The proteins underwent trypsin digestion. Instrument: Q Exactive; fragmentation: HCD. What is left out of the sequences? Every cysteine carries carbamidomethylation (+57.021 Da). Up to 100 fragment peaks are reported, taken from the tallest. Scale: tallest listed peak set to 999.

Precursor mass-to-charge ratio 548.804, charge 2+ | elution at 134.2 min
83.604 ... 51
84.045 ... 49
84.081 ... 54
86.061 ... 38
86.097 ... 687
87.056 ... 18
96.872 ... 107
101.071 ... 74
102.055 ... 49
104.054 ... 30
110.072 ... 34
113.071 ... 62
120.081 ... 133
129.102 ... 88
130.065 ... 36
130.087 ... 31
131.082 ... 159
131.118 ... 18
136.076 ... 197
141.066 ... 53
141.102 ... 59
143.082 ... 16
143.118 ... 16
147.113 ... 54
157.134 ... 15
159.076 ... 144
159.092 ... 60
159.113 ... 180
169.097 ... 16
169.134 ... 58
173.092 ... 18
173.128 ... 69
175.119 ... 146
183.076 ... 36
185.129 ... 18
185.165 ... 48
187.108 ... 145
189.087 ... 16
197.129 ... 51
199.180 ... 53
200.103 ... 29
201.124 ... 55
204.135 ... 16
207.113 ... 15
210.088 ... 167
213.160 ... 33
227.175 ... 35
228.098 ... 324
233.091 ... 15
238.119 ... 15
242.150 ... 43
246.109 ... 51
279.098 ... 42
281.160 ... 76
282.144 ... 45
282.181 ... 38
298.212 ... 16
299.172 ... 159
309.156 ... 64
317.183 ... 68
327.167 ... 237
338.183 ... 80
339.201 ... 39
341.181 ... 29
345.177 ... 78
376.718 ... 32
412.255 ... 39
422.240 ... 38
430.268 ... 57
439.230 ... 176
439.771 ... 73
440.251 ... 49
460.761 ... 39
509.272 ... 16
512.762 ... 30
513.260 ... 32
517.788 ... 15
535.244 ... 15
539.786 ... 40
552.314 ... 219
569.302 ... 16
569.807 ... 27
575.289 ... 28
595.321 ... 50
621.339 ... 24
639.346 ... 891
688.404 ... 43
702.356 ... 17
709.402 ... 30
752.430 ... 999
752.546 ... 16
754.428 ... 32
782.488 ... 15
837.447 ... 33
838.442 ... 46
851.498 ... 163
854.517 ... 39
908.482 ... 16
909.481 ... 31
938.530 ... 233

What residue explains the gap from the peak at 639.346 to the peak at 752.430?
Spacing 113.084 -> leucine or isoleucine (L/I), residue mass 113.084.

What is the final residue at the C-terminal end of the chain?
Arginine, R.

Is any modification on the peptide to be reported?
No modifications to list.

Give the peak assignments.
86.097 [L/I immonium], 131.082 [a2], 136.076 [Y immonium], 141.066 [b2-H2O], 159.076 [b2], 159.113 [int. SV-CO], 169.097 [int. SV-H2O], 173.128 [int. LS-CO], 175.119 [y1], 185.165 [int. VL-CO], 187.108 [int. SV], 189.087 [int. TS], 201.124 [int. LS], 213.160 [int. VL], 228.098 [b3-H2O], 246.109 [b3], 317.183 [a4], 327.167 [b4-H2O], 338.183 [y2], 345.177 [b4], 376.718 [y6 2+], 439.230 [y3], 440.251 [b5-H2O], 460.761 [y8-H2O 2+], 552.314 [y4], 621.339 [y5-H2O], 639.346 [y5], 752.430 [y6], 851.498 [y7], 938.530 [y8]

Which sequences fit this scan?
1. GTSVLSLTYR: 99%

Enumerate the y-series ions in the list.
y1, y2, y3, y4, y5, y6, y7 and y8.

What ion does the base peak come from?
For m/z 752.430, the assignment is y6: the last 6 residues (LSLTYR), charge 1+.